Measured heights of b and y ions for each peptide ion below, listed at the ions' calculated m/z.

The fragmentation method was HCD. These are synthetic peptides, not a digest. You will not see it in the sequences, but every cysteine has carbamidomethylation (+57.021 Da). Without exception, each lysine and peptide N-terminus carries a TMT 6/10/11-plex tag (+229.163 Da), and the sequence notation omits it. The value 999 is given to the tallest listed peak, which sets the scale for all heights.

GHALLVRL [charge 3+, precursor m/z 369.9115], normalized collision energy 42
212.629[789] b2++
248.147[70] b3++
287.192[999] b1
288.203[160] y2
304.690[10] b4++
387.271[699] y3
424.251[889] b2
495.288[160] b3
500.355[400] y4
608.372[20] b4
613.440[60] y5
684.477[20] y6

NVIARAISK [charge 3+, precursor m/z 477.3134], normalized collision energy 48
344.213[859] b1
376.276[240] y1
392.256[140] b5++
443.282[999] b2
463.308[629] y2
556.366[400] b3
576.392[140] y3
627.403[200] b4
647.429[150] y4

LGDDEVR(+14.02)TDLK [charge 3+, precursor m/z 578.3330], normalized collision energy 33
343.254[60] b1
376.276[70] y1
400.276[10] b2
438.279[10] y5++
487.813[999] y6++
489.360[240] y2
514.782[50] b7++
515.303[170] b3
552.335[390] y7++
565.306[20] b8++
604.387[70] y3
609.848[250] y8++
622.820[320] b9++
630.330[240] b4
667.362[10] y9++
679.362[10] b10++
695.872[100] y10++
705.434[100] y4
759.372[300] b5
858.441[40] b6

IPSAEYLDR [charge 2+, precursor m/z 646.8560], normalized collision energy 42
175.119[999] y1
290.146[70] y2
343.254[579] b1
403.230[40] y3
440.307[10] b2
527.339[50] b3
566.293[180] y4
598.376[100] b4
695.336[20] y5
727.419[210] b5
766.373[40] y6
853.405[70] y7
890.482[50] b6
950.458[420] y8

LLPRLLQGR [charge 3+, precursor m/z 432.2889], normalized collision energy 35
175.119[280] y1
180.603[10] y3++
232.140[180] y2
293.687[10] y5++
343.254[529] b1
355.250[579] b4++
360.199[529] y3
411.792[80] b5++
420.264[240] y7++
456.338[999] b2
468.334[250] b6++
473.283[579] y4
476.806[250] y8++
532.363[320] b7++
560.874[380] b8++
586.367[490] y5

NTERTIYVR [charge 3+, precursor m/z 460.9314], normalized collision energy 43
175.119[999] y1
219.129[10] y3++
274.187[150] y2
344.213[300] b1
365.706[210] b4++
404.245[120] y6++
416.230[240] b5++
437.251[519] y3
445.261[310] b2
468.767[40] y7++
472.772[200] b6++
519.291[50] y8++
550.335[230] y4
554.303[150] b7++
574.303[200] b3
603.838[60] b8++
651.382[260] y5
944.536[20] b6

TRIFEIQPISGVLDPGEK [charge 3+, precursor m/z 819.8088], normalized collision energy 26
330.200[172] y4++
376.276[34] y1
559.332[276] b7++
562.340[34] y3
607.858[103] b8++
659.393[827] y4
664.400[241] b9++
670.885[138] y11++
707.916[103] b10++
736.427[172] b11++
774.419[207] y5
785.961[448] b12++
842.503[310] b13++
887.504[241] y6
900.017[999] b14++
1043.593[69] y8
1117.657[103] b7
1130.625[103] y9
1340.762[34] y11

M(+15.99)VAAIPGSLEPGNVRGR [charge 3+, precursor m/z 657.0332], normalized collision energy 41
175.119[120] y1
232.140[110] y2
244.159[10] y4++
329.691[20] y6++
377.206[100] b1
378.217[999] y7++
388.242[20] y3
442.738[40] y8++
476.274[110] b2
487.310[30] y4
499.281[50] y9++
542.797[20] y10++
547.311[170] b3
571.307[20] y11++
618.348[440] b4
619.834[370] y12++
658.374[50] y6
676.376[40] y13++
711.894[40] y14++
731.432[230] b5
747.413[70] y15++
755.427[430] y7
796.947[70] y16++
884.470[60] y8
972.539[30] b8
1141.607[30] y11
1238.660[110] y12

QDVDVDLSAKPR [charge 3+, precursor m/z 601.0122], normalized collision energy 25
175.119[10] y1
272.172[50] y2
315.218[10] y3++
350.737[20] y4++
358.229[30] b1
394.253[30] y5++
450.795[999] y6++
473.256[90] b2
508.309[20] y7++
557.843[529] y8++
572.324[20] b3
615.356[10] y9++
629.430[10] y3
664.890[120] y10++
687.351[230] b4
722.404[30] y11++
765.432[90] b10++
787.499[20] y5
813.959[20] b11++
901.446[370] b6

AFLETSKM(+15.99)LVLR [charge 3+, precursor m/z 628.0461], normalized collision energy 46
175.119[999] y1
288.203[130] y2
301.207[619] b1
387.271[90] y3
448.276[699] b2
500.355[180] y4
546.344[50] y7++
561.360[470] b3
618.374[450] b7++
647.391[50] y5
661.389[10] y9++
690.402[410] b4
691.891[40] b8++
748.433[20] b9++
791.450[170] b5
797.968[30] b10++
878.482[110] b6
1434.855[30] y10

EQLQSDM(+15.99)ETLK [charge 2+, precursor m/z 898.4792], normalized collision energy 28
359.213[30] b1
376.276[40] y1
487.271[30] b2
489.360[10] y2
590.407[20] y3
600.355[20] b3
728.414[20] b4
866.485[999] y5
930.473[30] b6

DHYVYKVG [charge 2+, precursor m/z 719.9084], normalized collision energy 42
345.197[999] b1
482.256[699] b2
532.366[290] y3
645.319[749] b3
695.429[470] y4
744.388[460] b4
794.497[230] y5
907.451[220] b5
957.561[160] y6
1094.620[100] y7

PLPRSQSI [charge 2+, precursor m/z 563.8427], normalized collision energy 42
132.102[207] y1
219.134[172] y2
327.223[46] b1
347.234[207] b4++
390.750[57] b5++
440.307[999] b2
454.779[103] b6++
498.295[115] b7++
687.378[402] y6
780.493[69] b5
800.462[115] y7

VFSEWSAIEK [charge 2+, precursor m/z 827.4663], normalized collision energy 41
329.239[999] b1
376.276[719] y1
476.307[460] b2
505.318[500] y2
563.339[360] b3
618.402[270] y3
689.440[250] y4
692.382[719] b4
776.472[310] y5
878.461[240] b5
962.551[150] y6
965.493[330] b6
1036.530[200] b7
1091.593[40] y7
1149.614[70] b8
1178.625[70] y8
1278.657[40] b9
1325.694[70] y9